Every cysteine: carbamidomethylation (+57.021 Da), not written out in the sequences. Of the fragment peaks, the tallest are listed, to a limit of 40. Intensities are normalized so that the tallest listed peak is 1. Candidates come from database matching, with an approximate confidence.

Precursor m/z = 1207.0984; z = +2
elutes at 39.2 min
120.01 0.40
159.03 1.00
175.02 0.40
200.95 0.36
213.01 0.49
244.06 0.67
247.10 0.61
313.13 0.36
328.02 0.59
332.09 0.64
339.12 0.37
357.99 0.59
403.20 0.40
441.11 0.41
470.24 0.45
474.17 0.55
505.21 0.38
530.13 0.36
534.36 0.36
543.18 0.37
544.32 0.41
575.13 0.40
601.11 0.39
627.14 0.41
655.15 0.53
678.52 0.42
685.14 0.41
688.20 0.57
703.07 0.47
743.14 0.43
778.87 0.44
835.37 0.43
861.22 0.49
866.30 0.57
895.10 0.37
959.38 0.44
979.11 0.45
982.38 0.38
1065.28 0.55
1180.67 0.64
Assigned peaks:
175.02 → y1+ +R
403.20 → y3+ +VE
474.17 → y4+ +A
575.13 → y5+ +T
688.20 → y6+ +I
835.37 → y7+ +F
470.24 → b4+
655.15 → b6+ +GQ
120.01 → Imm-F
159.03 → Imm-W
Call: LGLWGQGTAFGNFNDFITAVER
Estimated probability: 0.90
PTMs: none | Bonds covered: 8 of 21 | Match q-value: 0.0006 | From protein: Protein strawberry notch (sno, A8JUV0) | Organism: Drosophila melanogaster | Neutral mass: 2412.182 Da | Order not shown by the fragments: L1-W4, G5-Q6, G7-D15, V20-E21

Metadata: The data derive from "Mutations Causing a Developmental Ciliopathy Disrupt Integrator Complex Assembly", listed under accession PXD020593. The study covers Drosophila melanogaster and Homo sapiens. Sample conditions: strain: S2. Cleavage enzyme: trypsin. The mass spectrometer was Orbitrap Fusion. Low-resolution MS/MS; allow 0.5 m/z on fragment masses.